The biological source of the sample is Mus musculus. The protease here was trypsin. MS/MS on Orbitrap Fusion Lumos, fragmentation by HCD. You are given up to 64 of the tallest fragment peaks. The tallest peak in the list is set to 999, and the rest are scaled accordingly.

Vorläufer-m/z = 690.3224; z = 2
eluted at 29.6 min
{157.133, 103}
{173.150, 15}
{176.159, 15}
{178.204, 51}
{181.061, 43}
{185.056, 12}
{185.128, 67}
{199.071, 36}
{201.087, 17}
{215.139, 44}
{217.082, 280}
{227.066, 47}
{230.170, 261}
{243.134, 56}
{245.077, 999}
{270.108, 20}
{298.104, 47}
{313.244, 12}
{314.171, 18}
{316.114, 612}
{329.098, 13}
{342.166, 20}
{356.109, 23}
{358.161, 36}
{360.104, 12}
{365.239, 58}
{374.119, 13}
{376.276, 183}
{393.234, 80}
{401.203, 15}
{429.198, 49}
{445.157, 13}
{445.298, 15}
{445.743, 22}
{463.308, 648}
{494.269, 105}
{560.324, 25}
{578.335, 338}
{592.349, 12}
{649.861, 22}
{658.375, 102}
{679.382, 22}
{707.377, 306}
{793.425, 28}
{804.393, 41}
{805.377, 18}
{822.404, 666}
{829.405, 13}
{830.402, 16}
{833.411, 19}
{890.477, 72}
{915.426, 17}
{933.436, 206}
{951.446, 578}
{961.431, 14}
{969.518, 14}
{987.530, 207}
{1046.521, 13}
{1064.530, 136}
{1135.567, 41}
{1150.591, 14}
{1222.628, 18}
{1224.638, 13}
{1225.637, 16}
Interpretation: DEALEDEDSK(tmt) (confidence 99%)
Modifications: a TMT 6/10/11-plex tag on K10
Precursor error: -0.0 ppm
Share of listed intensity explained: 84%
Protein: Eukaryotic translation initiation factor 2 subunit 2 (Eif2s2, Q99L45)
Location: 143-152
Measured neutral mass: 1378.630 Da
Order not shown by the fragments: D1-E2
Identified fragments:
| m/z | ion |
|---|---|
| 376.276 | y1 |
| 463.308 | y2 |
| 578.335 | y3 |
| 707.377 | y4 |
| 822.404 | y5 |
| 951.446 | y6 |
| 1064.530 | y7 |
| 1135.567 | y8 |
| 245.077 | b2 |
| 316.114 | b3 |
| 429.198 | b4 |
| 445.298 | y2-H2O |
| 560.324 | y3-H2O |
| 804.393 | y5-H2O |
| 805.377 | y5-NH3 |
| 933.436 | y6-H2O |
| 1046.521 | y7-H2O |
| 227.066 | b2-H2O |
| 298.104 | b3-H2O |
| 217.082 | a2 |
| 401.203 | a4 |
| 157.133 | internal AL-CO |
| 185.128 | internal AL |
| 201.087 | internal EA |
| 215.139 | internal LE-CO |
| 243.134 | internal LE |
| 314.171 | internal EAL |
| 356.109 | internal EDE-H2O |
| 358.161 | internal LED |
| 360.104 | internal DED |
| 374.119 | internal EDE |
| 230.170 | intact tag |